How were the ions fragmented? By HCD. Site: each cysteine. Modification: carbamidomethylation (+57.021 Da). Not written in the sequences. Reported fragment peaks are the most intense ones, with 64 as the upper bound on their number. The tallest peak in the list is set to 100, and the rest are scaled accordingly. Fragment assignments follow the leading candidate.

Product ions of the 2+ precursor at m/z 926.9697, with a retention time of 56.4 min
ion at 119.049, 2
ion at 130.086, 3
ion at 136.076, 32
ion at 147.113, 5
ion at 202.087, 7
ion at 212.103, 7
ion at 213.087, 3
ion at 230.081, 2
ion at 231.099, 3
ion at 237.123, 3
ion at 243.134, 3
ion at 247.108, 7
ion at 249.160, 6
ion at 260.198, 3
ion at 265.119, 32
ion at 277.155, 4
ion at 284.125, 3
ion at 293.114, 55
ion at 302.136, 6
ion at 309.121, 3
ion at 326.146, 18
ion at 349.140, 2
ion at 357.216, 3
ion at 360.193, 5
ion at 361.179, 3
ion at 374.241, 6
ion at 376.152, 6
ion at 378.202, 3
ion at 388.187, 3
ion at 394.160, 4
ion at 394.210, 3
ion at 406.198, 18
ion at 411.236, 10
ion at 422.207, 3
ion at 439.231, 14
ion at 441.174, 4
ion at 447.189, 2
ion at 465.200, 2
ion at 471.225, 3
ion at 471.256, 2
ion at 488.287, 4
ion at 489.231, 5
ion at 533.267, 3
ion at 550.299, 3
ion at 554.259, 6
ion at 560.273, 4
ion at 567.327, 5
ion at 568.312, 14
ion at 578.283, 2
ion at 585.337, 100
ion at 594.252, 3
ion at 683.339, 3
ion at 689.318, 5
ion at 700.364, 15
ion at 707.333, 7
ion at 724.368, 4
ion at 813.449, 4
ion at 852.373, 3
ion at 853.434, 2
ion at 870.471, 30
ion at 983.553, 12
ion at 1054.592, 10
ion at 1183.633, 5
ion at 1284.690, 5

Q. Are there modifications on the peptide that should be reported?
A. None.

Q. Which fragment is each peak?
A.
ion	m/z
y1 +K	147.11
y2 +I	260.20
y3 +N	374.24
y4 +N	488.29
y5 +P	585.34
y6 +D	700.36
y7 +I	813.45
y8 +G	870.47
y9 +L	983.55
y10 +A	1054.59
y11 +E	1183.63
y12 +T	1284.69
b2 +YE	293.11
b3 +L	406.20
y1-NH3	130.09
y3-NH3	357.22
y4-NH3	471.26
y5-NH3	568.31
y6-NH3	683.34
b3-H2O	388.19
b7-H2O	852.37
a2	265.12
a3	378.20
int(PN)	212.10
int(DP)	213.09
int(TE)	231.10
int(EL)	243.13
int(LY-CO)	249.16
int(LY)	277.16
int(TEA-H2O)	284.13
int(TEA)	302.14
int(PNN)	326.15
int(YTE-H2O)	376.15
int(YTE)	394.16
int(PNNI)	439.23
int(DPNN)	441.17
int(YTEA)	465.20
imm. Y	136.08

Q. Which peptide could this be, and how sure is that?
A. YELYTEALGIDPNNIK
How sure: almost certain

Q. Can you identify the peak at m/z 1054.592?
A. m/z 1054.592 is labelled y10, which refers to the last 10 residues (ALGIDPNNIK), charge 1+.

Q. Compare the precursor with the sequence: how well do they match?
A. m/z (calc) = 926.9700; error = -0.3 ppm.

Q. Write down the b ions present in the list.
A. b2 and b3.